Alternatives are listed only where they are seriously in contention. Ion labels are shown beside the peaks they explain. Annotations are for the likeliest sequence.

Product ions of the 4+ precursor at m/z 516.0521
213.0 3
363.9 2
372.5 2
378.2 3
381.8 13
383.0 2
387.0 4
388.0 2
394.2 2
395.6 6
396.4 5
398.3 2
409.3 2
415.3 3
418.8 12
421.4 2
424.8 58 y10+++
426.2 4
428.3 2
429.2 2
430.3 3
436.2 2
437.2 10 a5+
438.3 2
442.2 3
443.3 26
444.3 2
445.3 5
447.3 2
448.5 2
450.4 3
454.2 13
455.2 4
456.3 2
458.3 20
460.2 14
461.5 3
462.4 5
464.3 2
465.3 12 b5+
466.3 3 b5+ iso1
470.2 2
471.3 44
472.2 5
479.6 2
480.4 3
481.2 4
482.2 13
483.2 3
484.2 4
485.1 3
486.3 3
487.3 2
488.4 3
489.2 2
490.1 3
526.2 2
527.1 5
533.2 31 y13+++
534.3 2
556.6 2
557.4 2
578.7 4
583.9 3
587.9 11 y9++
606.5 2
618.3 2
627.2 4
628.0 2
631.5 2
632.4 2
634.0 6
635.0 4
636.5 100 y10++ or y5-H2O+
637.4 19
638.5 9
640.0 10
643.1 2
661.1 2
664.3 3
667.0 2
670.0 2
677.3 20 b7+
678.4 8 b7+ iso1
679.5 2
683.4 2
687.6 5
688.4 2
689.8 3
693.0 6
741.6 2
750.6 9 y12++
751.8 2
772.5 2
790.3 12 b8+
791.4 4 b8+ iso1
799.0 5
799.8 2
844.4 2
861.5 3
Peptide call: SK(+8.01)GLAPDLPEDLYHLIK(+8.01)K(+8.01)
Estimated probability: 0.99
Chemical formula: C76[13C]18H153N17[15N]6O27; Precursor error: +2.9 ppm; Bond coverage: 5 of 17; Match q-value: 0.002; Measured neutral mass: 2060.179 Da; Stretches of unproven order: S1-A5, E10-K18

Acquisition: Species of origin: Homo sapiens. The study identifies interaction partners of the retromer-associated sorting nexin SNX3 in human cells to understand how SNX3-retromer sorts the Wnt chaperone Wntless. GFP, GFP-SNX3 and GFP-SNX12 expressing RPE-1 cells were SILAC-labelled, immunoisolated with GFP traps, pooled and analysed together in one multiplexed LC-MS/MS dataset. SILAC-labelled (light/medium/heavy) RPE-1 cells lysed in NP40 buffer; GFP nanotrap immunoisolation; pooled beads eluted in LDS buffer; SDS-PAGE separation; LC-MS/MS on LTQ Orbitrap Velos. Recorded for this sample: strain: RPE-1; material: cell lysate; extract: GFP nanotrap immunoprecipitation; silac channels: GFP (light), GFP-SNX3 (medium), GFP-SNX12 (heavy). The sample was digested using trypsin. Mass spectrometer LTQ Orbitrap Velos, fragmentation CID. Low-resolution MS/MS; allow 0.5 m/z on fragment masses.